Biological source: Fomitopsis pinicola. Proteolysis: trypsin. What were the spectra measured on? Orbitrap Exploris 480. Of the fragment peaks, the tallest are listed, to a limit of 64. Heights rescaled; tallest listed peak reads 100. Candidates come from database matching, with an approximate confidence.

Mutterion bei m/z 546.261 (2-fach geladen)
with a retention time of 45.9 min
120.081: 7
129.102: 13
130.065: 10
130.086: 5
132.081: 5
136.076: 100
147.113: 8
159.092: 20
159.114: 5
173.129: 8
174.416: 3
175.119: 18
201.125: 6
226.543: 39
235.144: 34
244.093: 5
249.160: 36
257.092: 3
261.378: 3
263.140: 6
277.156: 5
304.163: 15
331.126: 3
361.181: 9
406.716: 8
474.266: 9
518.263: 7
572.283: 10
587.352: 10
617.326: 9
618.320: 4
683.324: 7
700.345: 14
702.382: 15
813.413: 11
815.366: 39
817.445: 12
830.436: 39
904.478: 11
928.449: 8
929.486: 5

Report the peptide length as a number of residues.
It has 8 residues.

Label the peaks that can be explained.
y1 +R 175.12, y4 +SFY 572.28, y5 +Q 700.35, y6 +D 815.37, y7 +L 928.45, b2 +YL 277.16, y5-NH3 683.32, a2 249.16, DQ internal 244.09, DQS internal 331.13, imm. F 120.08, imm. Y 136.08

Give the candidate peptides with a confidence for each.
YLDQSFYR [very high]
Probably mixed in: YVQDILGER, 2+, precursor 546.79. Ions: b2 263.14, y2 304.16, y3 361.18, y4 474.27, y5 587.35, y6 702.38, y7 830.44